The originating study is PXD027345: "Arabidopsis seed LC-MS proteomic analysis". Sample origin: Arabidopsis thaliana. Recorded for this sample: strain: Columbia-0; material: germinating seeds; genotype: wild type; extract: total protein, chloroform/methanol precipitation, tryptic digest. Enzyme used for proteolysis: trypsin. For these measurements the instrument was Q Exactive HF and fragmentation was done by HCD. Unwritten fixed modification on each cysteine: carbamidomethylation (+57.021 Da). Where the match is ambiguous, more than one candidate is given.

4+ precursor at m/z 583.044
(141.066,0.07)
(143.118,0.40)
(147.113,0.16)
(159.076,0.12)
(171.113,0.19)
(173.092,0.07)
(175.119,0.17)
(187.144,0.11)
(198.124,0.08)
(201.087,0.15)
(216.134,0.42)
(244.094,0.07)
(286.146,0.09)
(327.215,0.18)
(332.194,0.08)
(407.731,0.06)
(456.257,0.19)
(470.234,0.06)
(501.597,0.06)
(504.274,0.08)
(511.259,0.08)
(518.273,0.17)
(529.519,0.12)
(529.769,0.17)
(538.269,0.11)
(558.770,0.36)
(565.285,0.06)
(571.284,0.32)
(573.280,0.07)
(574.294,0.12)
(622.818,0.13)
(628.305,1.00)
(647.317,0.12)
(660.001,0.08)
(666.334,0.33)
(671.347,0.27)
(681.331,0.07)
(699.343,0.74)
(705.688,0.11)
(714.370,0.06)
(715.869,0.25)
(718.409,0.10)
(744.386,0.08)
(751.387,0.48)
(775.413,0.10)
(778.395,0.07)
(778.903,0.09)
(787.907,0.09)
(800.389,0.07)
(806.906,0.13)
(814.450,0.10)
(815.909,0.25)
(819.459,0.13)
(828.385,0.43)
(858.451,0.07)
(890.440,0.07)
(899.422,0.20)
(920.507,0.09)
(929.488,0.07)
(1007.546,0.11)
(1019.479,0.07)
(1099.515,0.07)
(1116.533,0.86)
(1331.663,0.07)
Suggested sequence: RAVEN(deam)GAEAVSKPEDKEWGQK (secure, 99%)
Mods: deamidation on N5
Chemical formula: C99H157N29O36
Explained intensity: 76%
Bond coverage: 17 of 20
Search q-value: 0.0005
Order not fixed by the main ion series: R1-V3, G19-Q20
Peak labels:
| m/z | ion |
|---|---|
| 143.118 | internal AV-CO |
| 147.113 | y1 |
| 171.113 | internal AV |
| 173.092 | internal AE-CO |
| 198.124 | internal SK-H2O |
| 201.087 | internal AE |
| 216.134 | internal SK |
| 244.094 | internal N(deam)GA |
| 286.146 | b5^2+ |
| 327.215 | b3 |
| 332.194 | y3 |
| 456.257 | b4 |
| 518.273 | y4 |
| 558.770 | y9^2+ |
| 571.284 | b5 |
| 622.818 | y10^2+ |
| 628.305 | b6 |
| 647.317 | y5 |
| 666.334 | y11^2+ |
| 671.347 | a7 |
| 681.331 | b7-H2O |
| 699.343 | b7 |
| 715.869 | y12^2+ |
| 751.387 | y13^2+ |
| 775.413 | y6 |
| 800.389 | a8 |
| 806.906 | y14-H2O^2+ |
| 815.909 | y14^2+ |
| 828.385 | b8 |
| 890.440 | y7 |
| 899.422 | b9 |
| 1019.479 | y8 |
| 1099.515 | y9-NH3 |
| 1116.533 | y9 |
| 1331.663 | y11 |